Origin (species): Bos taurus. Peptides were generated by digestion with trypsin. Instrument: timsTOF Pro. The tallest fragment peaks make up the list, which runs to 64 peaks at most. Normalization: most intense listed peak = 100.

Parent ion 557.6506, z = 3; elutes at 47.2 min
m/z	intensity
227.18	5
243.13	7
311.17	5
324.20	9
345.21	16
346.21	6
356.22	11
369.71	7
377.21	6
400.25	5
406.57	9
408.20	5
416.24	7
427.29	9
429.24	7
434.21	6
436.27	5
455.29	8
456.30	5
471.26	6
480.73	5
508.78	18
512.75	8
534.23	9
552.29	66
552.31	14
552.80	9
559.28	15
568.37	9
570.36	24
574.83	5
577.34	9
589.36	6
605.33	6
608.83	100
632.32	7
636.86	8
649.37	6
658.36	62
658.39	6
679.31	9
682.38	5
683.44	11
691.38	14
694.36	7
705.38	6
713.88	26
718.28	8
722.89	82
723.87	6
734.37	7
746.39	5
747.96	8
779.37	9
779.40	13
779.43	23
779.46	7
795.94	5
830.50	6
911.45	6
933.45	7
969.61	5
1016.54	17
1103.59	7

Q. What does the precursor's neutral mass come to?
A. Multiplying (m/z − 1.00728) by 3 gives a neutral mass of 1669.930 Da.

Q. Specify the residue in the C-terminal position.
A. Lysine (K)

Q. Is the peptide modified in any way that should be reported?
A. Yes. Modification entry: oxidation on M9.

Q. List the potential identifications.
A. LLEVLSGEM[+15.9949]LPKPTK [very strong]

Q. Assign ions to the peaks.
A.
mz,ion
243.13,internal LE
345.21,y3
356.22,b3
427.29,a4
455.29,b4
471.26,y8-H2O(2+)
508.78,y9(2+)
552.29,y10(2+)
568.37,b5
570.36,y5
608.83,y11(2+)
649.37,y12-H2O(2+)
658.36,y12(2+)
683.44,y6
713.88,y13-H2O(2+)
722.89,y13(2+)
779.43,y14(2+)
1016.54,y9
1103.59,y10

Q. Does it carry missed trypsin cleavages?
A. Zero.

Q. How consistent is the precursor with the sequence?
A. The calculated m/z comes out at 557.6514, for an error of -1.5 ppm.

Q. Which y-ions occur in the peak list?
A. y3, y5, y6, y9, y10, y11, y12, y13 and y14.

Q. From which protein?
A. Spectrin beta chain (SPTB, F1MKE9), residues 91 to 105.